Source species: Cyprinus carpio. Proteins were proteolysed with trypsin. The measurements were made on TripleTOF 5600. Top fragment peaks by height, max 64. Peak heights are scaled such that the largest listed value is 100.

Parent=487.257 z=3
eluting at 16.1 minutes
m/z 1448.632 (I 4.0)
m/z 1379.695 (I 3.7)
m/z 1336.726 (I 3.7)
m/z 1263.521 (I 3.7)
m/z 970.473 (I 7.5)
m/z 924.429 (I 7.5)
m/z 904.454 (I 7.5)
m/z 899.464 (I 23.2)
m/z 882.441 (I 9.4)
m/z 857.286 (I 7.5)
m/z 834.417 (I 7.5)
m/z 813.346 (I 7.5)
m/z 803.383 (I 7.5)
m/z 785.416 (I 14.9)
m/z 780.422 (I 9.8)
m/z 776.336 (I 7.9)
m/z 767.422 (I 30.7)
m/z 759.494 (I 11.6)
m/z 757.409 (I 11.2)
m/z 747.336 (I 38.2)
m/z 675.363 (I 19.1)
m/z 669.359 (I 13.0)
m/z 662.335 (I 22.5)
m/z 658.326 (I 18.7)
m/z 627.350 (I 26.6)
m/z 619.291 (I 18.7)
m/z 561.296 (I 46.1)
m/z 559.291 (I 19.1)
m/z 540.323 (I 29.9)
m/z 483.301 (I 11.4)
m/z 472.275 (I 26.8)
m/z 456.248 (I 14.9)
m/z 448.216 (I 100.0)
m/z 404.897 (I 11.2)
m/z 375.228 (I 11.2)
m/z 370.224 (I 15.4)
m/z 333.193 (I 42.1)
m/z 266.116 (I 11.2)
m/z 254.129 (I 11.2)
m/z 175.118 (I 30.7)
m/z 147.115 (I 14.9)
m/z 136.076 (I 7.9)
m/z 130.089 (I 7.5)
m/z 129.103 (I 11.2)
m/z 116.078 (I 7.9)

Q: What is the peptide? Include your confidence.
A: NRVIGSGTNLDSAR
How sure: 0.99

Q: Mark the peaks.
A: 175.118 (y1); 254.129 (b2-NH3); 333.193 (y3); 370.224 (b3); 448.216 (y4); 483.301 (b4); 540.323 (b5); 561.296 (y5); 627.350 (b6); 658.326 (y6-NH3); 767.422 (b8-H2O); 785.416 (b8); 882.441 (b9-NH3); 899.464 (b9)

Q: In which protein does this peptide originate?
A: L-lactate dehydrogenase A chain (ldha, Q9W7K5), residues 157 to 170; the same sequence is also encoded elsewhere (other genes: 8).

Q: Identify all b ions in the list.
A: b3, b4, b5, b6, b8 and b9.

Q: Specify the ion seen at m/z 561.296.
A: The ion observed at m/z 561.296 is y5. It represents the last 5 residues (LDSAR), charge 1+.

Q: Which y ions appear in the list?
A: y1, y3, y4 and y5.